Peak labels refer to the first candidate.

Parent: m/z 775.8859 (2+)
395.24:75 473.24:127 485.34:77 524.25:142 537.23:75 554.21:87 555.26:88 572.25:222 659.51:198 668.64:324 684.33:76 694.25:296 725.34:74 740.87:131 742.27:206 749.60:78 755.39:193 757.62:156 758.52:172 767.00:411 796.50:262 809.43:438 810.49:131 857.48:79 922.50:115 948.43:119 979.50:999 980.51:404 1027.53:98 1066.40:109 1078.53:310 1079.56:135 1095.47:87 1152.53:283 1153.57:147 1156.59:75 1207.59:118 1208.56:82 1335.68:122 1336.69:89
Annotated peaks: 979.50 y9, 809.43 y7, 767.00 p-H2O++, 980.51 y9 isotope, 668.64 y12++, 1078.53 y10, 694.25 y6, 572.25 b5, 742.27 b7, 659.51 y12-H2O++, 524.25 y4, 1079.56 y10 isotope, 810.49 y7 isotope, 473.24 b4, 1335.68 y12, 1207.59 y11, 922.50 y8, 1027.53 b10, 1336.69 y12 isotope, 555.26 b5-NH3, 554.21 b5-H2O, 1208.56 y11 isotope, 857.48 b8, 1156.59 b11, 395.24 y3, 725.34 b7-NH3
Rank 1: SQQEVGIDGLEFTK
Match probability: 99%
Elemental formula: C67H107N17O25; Error: -3.3 ppm; Residues the ladder does not order: S1-Q2, G9-L10, F12-K14

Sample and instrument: The sample is from Magallana gigas. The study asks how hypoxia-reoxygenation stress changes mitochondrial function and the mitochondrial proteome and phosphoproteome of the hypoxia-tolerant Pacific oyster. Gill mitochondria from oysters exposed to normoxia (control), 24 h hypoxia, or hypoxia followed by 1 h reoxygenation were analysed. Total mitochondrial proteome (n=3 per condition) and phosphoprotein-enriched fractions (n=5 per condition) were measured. Sample conditions: material: gill mitochondria; extract: phosphoprotein-enriched mitochondrial proteins. Digest: trypsin. MS2 resolution: low (0.5 m/z tolerance).